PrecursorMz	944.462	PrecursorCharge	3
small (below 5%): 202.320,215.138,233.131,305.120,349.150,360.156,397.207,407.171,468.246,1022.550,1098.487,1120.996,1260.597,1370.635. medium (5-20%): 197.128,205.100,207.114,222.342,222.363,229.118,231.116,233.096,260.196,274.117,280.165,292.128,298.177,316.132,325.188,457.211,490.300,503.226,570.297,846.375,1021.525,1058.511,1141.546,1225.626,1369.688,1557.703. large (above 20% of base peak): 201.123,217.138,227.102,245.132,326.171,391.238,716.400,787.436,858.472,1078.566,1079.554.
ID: MLDNKDEVLTTMAGSFGYAAPEVMLK
Estimated confidence: confident
Molecular formula: C124H199N29O40S3
Calculated monoisotopic mass: 2830.3591 Da
Explained intensity: 85%
Cleavages seen: 15 of 25
Source protein: calcium/calmodulin-dependent protein kinase (SMACR_04619, A0A8S9A796)
Protein positions: 169-194
Protein's organism: Sordaria macrospora
Residues whose order the peaks leave open: M1-L2, N4-E7, V8-L9, M12-A13, G14-S15, P21-E22, L25-K26
Fragment matches: {"716.400": "y6", "1078.566": "y10", "787.436": "y7", "326.171": "internal PEV", "217.138": "a2", "858.472": "y8", "391.238": "y3", "227.102": "internal PE", "245.132": "b2", "201.123": "internal LD-CO", "490.300": "y4", "457.211": "internal PEVM", "260.196": "y2", "1058.511": "b9", "1021.525": "y9", "197.128": "internal LT-H2O", "1225.626": "y11", "205.100": "internal TM-CO", "1369.688": "y13", "233.096": "internal TM", "846.375": "b7", "274.117": "internal GSF-H2O", "292.128": "internal GSF", "229.118": "internal LD", "570.297": "internal PEVML", "1141.546": "b10-H2O", "231.116": "internal VM", "349.150": "internal GSFG", "1260.597": "b11", "215.138": "internal LT", "1098.487": "b21-NH3++", "397.207": "internal APEV", "360.156": "b3"}

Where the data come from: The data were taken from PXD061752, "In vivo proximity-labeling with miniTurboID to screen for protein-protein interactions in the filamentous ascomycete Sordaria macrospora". Source organism: Sordaria macrospora. Proximity labeling (BioID) with a smaller miniTurboID biotin ligase was tested in the filamentous fungus Sordaria macrospora, using the STRIPAK interactor SCI1 as bait. Strains expressing SCI1-TurboID, SCI1-miniTurboID (complementing a sci1 deletion) or free TurboID (control) were grown in three biological replicates, and biotinylated proteins were enriched and identified by label-free LC-MS. Sample details: material: mycelium, biotin affinity-enriched proteins; medium: Biomalt maize medium. Protease for the digest: trypsin. The instrument was Q Exactive HF. Fragments with a clear isotope pattern were recalculated as singly charged ions.